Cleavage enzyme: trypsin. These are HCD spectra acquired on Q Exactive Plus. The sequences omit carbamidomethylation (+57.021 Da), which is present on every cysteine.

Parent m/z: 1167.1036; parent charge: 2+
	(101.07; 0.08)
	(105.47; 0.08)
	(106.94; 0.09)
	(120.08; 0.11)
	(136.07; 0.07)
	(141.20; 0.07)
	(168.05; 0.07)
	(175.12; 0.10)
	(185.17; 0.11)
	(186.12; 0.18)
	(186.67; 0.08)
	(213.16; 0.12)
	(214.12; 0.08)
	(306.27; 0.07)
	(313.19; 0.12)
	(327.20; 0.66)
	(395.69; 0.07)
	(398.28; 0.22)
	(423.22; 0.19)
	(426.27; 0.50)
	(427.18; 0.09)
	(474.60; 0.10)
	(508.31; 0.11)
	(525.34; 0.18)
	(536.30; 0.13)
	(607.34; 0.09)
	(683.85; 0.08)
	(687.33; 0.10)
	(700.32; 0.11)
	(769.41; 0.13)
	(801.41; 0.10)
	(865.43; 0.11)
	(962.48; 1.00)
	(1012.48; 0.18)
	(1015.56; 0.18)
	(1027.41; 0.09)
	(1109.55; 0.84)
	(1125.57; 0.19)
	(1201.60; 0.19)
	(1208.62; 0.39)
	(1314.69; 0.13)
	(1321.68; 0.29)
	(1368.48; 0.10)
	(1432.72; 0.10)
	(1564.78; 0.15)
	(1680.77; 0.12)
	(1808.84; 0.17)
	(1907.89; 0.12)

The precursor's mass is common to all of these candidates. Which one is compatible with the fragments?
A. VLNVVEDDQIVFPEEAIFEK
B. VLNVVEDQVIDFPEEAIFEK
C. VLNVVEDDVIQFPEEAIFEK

A = VLNVVEDDQIVFPEEAIFEK.

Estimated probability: 99%
Peaks accounted for: [(101.07, "immonium Q"), (120.08, "immonium F"), (185.17, "a2"), (186.12, "internal-NV-CO"), (213.16, "b2"), (214.12, "internal-NV"), (313.19, "internal-NVV"), (327.20, "b3"), (398.28, "a4"), (423.22, "y3"), (426.27, "b4"), (427.18, "internal-PEEA"), (508.31, "b5-NH3"), (525.34, "b5"), (536.30, "y4"), (607.34, "y5"), (687.33, "internal-PEEAIF"), (769.41, "b7"), (865.43, "y7"), (962.48, "y8"), (1012.48, "b9"), (1109.55, "y9"), (1125.57, "b10"), (1208.62, "y10"), (1321.68, "y11"), (1432.72, "y12-NH3"), (1564.78, "y13"), (1808.84, "y15")]